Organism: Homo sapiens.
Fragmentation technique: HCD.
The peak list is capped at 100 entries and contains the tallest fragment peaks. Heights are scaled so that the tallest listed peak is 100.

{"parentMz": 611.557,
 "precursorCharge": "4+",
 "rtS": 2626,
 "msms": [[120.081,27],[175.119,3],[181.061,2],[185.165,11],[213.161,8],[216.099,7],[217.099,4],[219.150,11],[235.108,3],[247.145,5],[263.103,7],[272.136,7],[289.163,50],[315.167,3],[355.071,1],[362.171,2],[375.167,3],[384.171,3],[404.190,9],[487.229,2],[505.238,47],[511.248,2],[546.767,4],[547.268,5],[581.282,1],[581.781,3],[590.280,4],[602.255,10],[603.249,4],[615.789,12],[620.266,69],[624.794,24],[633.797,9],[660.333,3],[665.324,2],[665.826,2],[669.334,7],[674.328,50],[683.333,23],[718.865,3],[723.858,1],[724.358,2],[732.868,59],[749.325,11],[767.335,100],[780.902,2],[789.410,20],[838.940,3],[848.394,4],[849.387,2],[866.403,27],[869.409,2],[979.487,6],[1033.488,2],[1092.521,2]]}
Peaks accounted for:
y1+	175.119
y2+	289.163
y3+	404.190
y4+	505.238
y5+	620.266
y6+	767.335
y6++	384.171
y7+	866.403
y8+	979.487
b2+	216.099
b3+	315.167
b9++	511.248
b10+	1092.521
b10++	546.767
b11++	590.280
b12++	633.797
b13++	683.333
b14++	732.868
b15++	789.410
b16++	838.940
y2-NH3+	272.136
y4-H2O+	487.229
y5-H2O+	602.255
y6-H2O+	749.325
y6-H2O++	375.167
y7-H2O+	848.394
b11-H2O++	581.282
b12-H2O++	624.794
b13-H2O++	674.328
b14-H2O++	723.858
b14-NH3++	724.358
b15-NH3++	780.902
VI-CO internal	185.165
VI internal	213.161
VF-CO internal	219.150
FD-CO internal	235.108
VF internal	247.145
FD internal	263.103
VFD internal	362.171
immonium F	120.081
b10++ M+1	547.268
Best hit: SQVFVHHDAASSVVIVFDTDNR
Assignment confidence: 99%
PTMs: none
Elemental formula: C107H163N31O35
Calculated monoisotopic mass: 2442.1928 Da
Explained intensity: 93%
Bonds covered: 15 of 21
Protein match: Carboxypeptidase D (CPD, O75976)
Residues: 1271-1292
Order not shown by the fragments: S1-Q2, F4-A9